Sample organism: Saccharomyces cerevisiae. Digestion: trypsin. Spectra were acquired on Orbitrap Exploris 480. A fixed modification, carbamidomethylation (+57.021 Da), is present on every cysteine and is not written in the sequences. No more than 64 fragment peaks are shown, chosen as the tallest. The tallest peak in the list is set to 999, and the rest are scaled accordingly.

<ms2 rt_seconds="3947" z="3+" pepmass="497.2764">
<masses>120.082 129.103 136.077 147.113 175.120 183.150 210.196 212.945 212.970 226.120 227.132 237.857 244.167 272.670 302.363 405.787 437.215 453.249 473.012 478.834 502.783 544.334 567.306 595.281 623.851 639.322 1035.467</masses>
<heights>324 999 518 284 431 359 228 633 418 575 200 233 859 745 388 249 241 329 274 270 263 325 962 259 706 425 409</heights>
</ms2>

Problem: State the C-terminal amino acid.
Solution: That is arginine (R).

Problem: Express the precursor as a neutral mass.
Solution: 1488.807 Da, found by subtracting 1.00728 from the m/z and multiplying the difference by 3.

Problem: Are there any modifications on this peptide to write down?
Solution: No, there is none to report.

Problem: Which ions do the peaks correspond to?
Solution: 567.31: y10++, 272.67: y5++, 623.85: y11++, 226.12: b2-H2O, 175.12: y1, 453.25: y8++, 544.33: y5, 120.08: imm F, 502.78: y9++

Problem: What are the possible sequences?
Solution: DKLEVFVDGGVRR
Probability: 0.99
Other candidates: none